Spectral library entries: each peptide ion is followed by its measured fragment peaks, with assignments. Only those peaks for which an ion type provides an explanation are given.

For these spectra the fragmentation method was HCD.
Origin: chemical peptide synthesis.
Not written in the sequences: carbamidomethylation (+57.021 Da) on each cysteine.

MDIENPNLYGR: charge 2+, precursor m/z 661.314
[104.053, 0.019] immonium M
[175.119, 0.018] y1
[201.124, 0.010] int(DI-28)
[219.080, 0.020] a2
[229.119, 0.013] int(DI)
[232.140, 0.187] y2
[243.134, 0.063] int(IE)
[244.093, 0.012] int(EN)
[247.075, 0.253] b2
[332.163, 0.037] a3
[357.177, 0.043] int(IEN)
[358.160, 0.043] int(DIE)
[360.158, 0.229] b3
[395.204, 0.217] y3
[417.217, 0.027] y7^2
[461.205, 0.051] a4
[471.193, 0.032] b4-18
[481.740, 0.019] y8^2
[489.201, 0.255] b4
[508.288, 0.043] y4
[529.771, 0.021] y9-17^2
[538.280, 0.229] y9^2
[575.251, 0.027] a5
[585.238, 0.016] b5-18
[586.217, 0.064] b5-17
[595.793, 0.038] y10^2
[603.244, 0.333] b5
[622.332, 0.048] y5
[652.310, 0.114] parent-18^2
[652.802, 0.327] parent-17^2
[700.297, 0.017] b6
[719.383, 1.000] y6
[797.311, 0.022] b7-17
[814.339, 0.016] b7
[833.426, 0.535] y7
[910.396, 0.046] b8-17
[927.426, 0.066] b8
[944.452, 0.018] y8-18
[962.469, 0.369] y8
[1073.454, 0.030] b9-17
[1075.553, 0.109] y9
[1090.485, 0.041] b9
[1190.580, 0.067] y10
Match confidence: 0.99

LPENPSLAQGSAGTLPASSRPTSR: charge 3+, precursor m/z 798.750
[167.082, 0.047] int(PS-18)
[169.097, 0.074] int(PA)
[175.119, 0.138] y1
[183.149, 0.170] a2
[185.092, 0.073] int(PS)
[199.108, 0.151] int(PT)
[211.144, 0.151] b2
[212.103, 0.071] int(NP)
[227.103, 0.317] int(PE)
[244.093, 0.051] int(EN)
[280.166, 0.091] int(PSL-18)
[298.176, 0.084] int(PSL)
[322.176, 0.087] b3-18
[340.187, 0.116] b3
[341.145, 0.430] int(PEN)
[369.214, 0.069] int(PSLA)
[426.237, 0.049] a4
[437.203, 0.052] b4-17
[454.230, 0.141] b4
[460.252, 0.186] y4
[471.244, 0.049] y9-17^2
[479.757, 0.147] y9^2
[536.302, 0.048] y10^2
[615.335, 0.084] y12^2
[620.305, 0.045] b6-18
[650.852, 0.096] y13^2
[694.367, 0.113] y14^2
[722.880, 0.424] y15^2
[773.391, 0.043] y7-17
[777.903, 0.055] y16-18^2
[778.396, 0.170] y16-17^2
[786.909, 0.341] y16^2
[805.411, 0.044] b8-17
[813.420, 0.043] y17-18^2
[878.969, 0.237] y18^2
[922.485, 0.250] y19^2
[941.481, 0.275] y9-17
[958.508, 0.093] y9
[962.010, 0.110] y20-18^2
[962.504, 0.156] y20-17^2
[971.013, 1.000] y20^2
[1019.525, 0.055] y21-17^2
[1028.032, 0.229] y21^2
[1054.570, 0.043] y10-17
[1083.554, 0.042] y22-18^2
[1084.047, 0.066] y22-17^2
[1092.556, 0.182] y22^2
[1141.089, 0.046] y23^2
[1212.638, 0.041] y12-17
Match confidence: 0.99

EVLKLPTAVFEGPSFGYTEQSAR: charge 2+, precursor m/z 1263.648
[120.081, 0.069] immonium F
[175.118, 0.196] y1
[199.107, 0.072] int(PT)
[201.123, 0.552] a2
[211.108, 0.130] b2-18
[216.098, 0.087] int(QS)
[229.118, 1.000] b2
[242.186, 0.973] int(LK)
[252.134, 0.126] int(PTA-18)
[270.143, 0.189] int(PTA)
[324.189, 0.089] b3-18
[334.142, 0.067] int(FEG)
[342.201, 0.315] b3
[355.270, 0.093] int(LKL)
[369.213, 0.231] int(PTAV)
[461.246, 0.279] y4
[470.299, 0.102] b4
[555.387, 0.130] a5
[565.371, 0.582] b5-18
[583.380, 0.624] b5
[641.783, 0.069] y12-17^2
[911.418, 0.120] y8
[1242.582, 0.197] y11
[1282.569, 0.081] y12-17
[1299.605, 0.738] y12
[1428.642, 0.233] y13
[1575.704, 0.333] y14
[1674.773, 0.175] y15
[1943.908, 0.871] y18
Match confidence: 0.99